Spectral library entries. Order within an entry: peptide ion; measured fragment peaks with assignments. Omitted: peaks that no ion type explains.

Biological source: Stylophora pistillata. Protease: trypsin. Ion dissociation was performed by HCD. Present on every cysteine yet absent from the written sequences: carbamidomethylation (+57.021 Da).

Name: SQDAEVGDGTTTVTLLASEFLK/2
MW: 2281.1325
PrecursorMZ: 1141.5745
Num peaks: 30
147.112 11 y1
187.071 20 int(DA)
201.086 6 int(AE)
216.098 43 b2
316.113 41 int(DAE)
331.124 56 b3
374.167 6 a4
384.150 6 b4-H2O
385.136 13 b4-NH3
402.162 33 b4
407.265 12 y3
415.180 15 int(DAEV)
513.191 29 b5-H2O
531.204 38 b5
602.273 7 a6
612.260 14 b6-H2O
623.341 24 y5
630.268 17 b6
694.378 38 y6
807.461 31 y7
920.533 19 y8
1021.593 47 y9
1120.654 16 y10
1221.725 21 y11
1322.766 29 y12
1423.788 14 y13
1480.825 36 y14
1595.832 18 y15
1652.868 100 y16
1751.937 35 y17
Probability: 0.99

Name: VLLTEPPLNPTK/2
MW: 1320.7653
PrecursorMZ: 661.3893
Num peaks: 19
129.102 11 y1-H2O
147.112 10 y1
185.164 34 a2
197.127 10 int(LT-H2O)
199.179 9 int(LL-CO)
213.159 44 b2
215.139 8 int(LT)
227.175 7 int(LL)
326.243 7 b3
345.213 11 y3
383.725 9 y7^2+
422.240 9 int(PPLN)
459.258 5 y4
538.321 5 b5-H2O
669.390 7 y6
766.444 100 y7
895.489 10 y8
996.533 28 y9
1109.614 16 y10
Probability: 0.99